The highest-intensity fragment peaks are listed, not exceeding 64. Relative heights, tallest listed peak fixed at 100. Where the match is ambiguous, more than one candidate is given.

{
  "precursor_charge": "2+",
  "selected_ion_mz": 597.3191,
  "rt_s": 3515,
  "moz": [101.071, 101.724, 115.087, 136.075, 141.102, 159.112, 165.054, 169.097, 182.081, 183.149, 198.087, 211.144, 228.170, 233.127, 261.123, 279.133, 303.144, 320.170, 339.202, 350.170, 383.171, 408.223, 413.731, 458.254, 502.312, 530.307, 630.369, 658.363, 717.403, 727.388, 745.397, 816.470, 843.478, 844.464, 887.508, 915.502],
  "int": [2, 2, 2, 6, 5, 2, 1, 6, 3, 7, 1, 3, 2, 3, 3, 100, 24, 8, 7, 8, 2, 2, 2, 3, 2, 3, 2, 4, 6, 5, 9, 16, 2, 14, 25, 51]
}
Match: YRPLQSVAPY, probability 99%
Theoretical neutral mass: 1192.6241 Da; Precursor mass error: -0.3 ppm; Precursor neutral mass: 1192.624 Da; Order taken from the database: Y1-R2, P3-L4
Fragment annotation: y(1) 182.081; y(2) 279.133; y(3) 350.170; b(2) 320.170; b(4) 530.307; b(5) 658.363; b(6) 745.397; b(7) 844.464; b(8) 915.502; b(8) 2+ 458.254; y(2)-H2O 261.123; b(2)-NH3 303.144; b(6)-H2O 727.388; b(7)-H2O 2+ 413.731; a(4) 502.312; a(5) 630.369; a(6) 717.403; a(7) 816.470; a(8) 887.508; internal-AP-CO 141.102; internal-AP 169.097; internal-PL-CO 183.149; internal-PL 211.144; internal-PLQ 339.202; immonium Q 101.071; immonium Y 136.075

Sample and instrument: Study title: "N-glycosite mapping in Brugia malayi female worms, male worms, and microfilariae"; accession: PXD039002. The sample under study is from Brugia malayi. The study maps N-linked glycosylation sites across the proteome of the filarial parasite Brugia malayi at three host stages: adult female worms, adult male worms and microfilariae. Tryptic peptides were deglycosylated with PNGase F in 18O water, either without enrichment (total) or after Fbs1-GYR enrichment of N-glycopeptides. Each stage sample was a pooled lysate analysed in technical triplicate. The sample: material: whole worms; time: adult female; treatment: PNGase F deglycosylation in 18O water; extract: total tryptic peptides (no enrichment). Digestion was done with trypsin. Run on Q Exactive, fragmented with HCD.